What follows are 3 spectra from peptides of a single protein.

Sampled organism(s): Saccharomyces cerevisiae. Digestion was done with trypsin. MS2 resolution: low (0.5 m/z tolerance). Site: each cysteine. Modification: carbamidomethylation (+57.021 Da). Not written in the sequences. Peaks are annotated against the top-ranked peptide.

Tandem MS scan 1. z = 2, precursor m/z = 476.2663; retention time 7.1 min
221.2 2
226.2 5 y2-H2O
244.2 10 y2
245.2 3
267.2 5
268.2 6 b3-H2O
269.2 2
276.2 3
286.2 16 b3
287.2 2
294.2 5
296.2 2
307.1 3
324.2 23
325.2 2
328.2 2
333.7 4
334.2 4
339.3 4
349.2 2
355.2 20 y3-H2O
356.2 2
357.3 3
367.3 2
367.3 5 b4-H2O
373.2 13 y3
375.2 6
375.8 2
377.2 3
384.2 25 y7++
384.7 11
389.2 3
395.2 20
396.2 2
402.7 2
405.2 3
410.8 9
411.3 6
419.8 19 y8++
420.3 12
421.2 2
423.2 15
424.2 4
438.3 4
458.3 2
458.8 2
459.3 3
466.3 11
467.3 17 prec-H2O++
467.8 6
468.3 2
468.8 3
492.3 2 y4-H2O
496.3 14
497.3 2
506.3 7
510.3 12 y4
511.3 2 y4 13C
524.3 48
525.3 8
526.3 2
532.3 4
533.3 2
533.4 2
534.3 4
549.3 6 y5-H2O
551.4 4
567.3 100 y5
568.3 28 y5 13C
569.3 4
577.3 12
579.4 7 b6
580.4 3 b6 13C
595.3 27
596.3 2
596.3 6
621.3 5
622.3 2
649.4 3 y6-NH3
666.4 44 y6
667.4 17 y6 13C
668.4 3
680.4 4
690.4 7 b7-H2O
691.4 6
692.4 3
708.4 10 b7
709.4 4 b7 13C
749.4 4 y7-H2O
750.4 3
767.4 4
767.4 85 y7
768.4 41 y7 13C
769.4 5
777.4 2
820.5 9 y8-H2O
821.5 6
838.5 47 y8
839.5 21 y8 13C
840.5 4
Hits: {"LATVGHEPK": 0.99}

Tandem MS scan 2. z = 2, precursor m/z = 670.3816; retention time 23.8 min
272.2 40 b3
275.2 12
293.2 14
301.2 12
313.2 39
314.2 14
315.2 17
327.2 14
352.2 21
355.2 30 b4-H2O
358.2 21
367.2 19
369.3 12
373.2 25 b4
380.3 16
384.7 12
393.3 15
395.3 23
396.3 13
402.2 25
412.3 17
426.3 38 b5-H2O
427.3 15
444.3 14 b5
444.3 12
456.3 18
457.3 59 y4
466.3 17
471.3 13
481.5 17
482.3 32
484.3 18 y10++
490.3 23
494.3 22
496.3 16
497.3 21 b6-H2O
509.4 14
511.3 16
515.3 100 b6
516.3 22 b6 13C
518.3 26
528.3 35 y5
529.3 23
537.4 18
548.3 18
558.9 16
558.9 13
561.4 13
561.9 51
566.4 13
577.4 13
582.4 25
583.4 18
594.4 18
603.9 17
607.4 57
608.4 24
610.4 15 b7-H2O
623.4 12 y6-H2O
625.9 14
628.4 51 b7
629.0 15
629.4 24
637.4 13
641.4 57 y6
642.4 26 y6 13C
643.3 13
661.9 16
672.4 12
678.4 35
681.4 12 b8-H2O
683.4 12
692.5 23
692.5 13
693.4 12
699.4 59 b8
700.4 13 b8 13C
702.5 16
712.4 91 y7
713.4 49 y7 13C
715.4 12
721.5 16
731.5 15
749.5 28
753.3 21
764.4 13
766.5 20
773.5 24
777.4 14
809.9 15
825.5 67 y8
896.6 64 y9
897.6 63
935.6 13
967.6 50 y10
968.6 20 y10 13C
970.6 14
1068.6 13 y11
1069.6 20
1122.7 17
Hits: {"SAITAALAIAHTIS": 0.99}

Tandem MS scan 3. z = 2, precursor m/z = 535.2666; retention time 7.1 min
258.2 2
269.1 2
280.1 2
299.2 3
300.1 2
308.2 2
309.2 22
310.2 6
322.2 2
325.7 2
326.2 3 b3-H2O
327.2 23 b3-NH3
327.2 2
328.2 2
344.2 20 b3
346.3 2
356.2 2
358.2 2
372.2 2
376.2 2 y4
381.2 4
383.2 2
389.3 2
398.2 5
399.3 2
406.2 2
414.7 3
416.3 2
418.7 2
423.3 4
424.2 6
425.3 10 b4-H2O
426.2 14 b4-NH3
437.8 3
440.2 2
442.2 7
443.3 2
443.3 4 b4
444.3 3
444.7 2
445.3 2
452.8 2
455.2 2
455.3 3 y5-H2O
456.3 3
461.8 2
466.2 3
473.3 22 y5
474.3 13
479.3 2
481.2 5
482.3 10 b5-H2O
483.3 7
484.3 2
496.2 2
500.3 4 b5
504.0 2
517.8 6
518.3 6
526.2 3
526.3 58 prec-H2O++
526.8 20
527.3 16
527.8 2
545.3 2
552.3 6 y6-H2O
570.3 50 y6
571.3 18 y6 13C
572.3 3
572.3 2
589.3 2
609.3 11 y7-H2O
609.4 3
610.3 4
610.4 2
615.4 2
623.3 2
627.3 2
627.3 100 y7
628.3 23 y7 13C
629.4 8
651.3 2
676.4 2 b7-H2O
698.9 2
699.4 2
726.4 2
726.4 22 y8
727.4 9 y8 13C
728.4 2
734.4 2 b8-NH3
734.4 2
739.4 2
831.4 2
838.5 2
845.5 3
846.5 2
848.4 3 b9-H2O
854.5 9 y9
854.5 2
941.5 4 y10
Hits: {"QSQVGPPGDGK": 0.99}

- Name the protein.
  Vacuolar arginine/histidine antiporter YPQ2 (YPQ2, Q06328).

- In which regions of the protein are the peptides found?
  LATVGHEPK (100-108), SAITAALAIAHTIS (144-157), QSQVGPPGDGK (170-180).

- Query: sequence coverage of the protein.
  The coverage comes to 34 of 317 residues, or 11%.